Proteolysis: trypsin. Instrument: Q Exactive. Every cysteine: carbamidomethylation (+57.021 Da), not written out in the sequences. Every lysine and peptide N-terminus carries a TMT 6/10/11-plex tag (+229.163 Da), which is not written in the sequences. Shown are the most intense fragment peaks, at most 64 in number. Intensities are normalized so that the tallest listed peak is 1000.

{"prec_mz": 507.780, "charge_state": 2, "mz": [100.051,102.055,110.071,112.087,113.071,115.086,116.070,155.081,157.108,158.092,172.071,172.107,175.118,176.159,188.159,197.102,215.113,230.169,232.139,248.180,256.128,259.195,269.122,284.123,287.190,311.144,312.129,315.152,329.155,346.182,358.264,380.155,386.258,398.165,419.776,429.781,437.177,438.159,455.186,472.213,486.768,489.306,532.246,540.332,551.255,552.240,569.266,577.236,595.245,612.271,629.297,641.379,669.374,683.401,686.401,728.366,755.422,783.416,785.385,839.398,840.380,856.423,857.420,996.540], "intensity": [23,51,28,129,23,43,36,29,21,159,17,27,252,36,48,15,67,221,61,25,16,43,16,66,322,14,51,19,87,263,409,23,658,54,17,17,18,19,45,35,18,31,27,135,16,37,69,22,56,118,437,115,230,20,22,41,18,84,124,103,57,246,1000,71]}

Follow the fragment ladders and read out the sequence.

In neutral form, the 2+ precursor at m/z 507.780 has a mass of 1013.545 Da.

y ions in order from the C-terminus, measured from water plus a proton (19.018):
y1 175.118: +156.100 = R
y2 232.139: +57.021 = G
y3 346.182: +114.043 = N
y? 532.246: +186.064 = a gap consistent with W, or A + D, or E + G
y? 629.297: +97.051 = P
y? 728.366: +99.069 = V
Between the last y ion and the whole peptide (MH+): 286.19 = G with the terminal +229.16

b series, read from the N-terminus, starting from a proton (1.007):
b1 287.190: +286.183 = G with the terminal +229.16
b2 386.258: +99.068 = V
b4 540.332: +154.074 = a gap consistent with G + P
b5 669.374: +129.042 = E
b6 783.416: +114.042 = N
From the last b ion to the whole peptide (MH+, less water): 213.13 = a gap consistent with G + R, or N + V

Between the cleavages of b 540.332 and y 532.246, by the precursor mass: 57.02 = G

GVPGENGR is the matched peptide, and its calculated mass is 1013.546 Da.

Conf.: confident, 99%
Annotated peaks:
E immonium: 102.06
R-NH3 immonium: 112.09
int PG: 155.08
y1-H2O: 157.11
y1-NH3: 158.09
int NG: 172.07
y1: 175.12
y2-NH3: 215.11
whole tag: 230.17
y2: 232.14
a1: 259.20
int PGE: 284.12
b1: 287.19
y6 2+: 315.15
y3-NH3: 329.16
y3: 346.18
a2: 358.26
b2: 386.26
int PGEN: 398.17
int PGENG: 455.19
y5: 532.25
b4: 540.33
y6-NH3: 612.27
y6: 629.30
a5: 641.38
b5: 669.37
y7: 728.37
a6: 755.42
b6: 783.42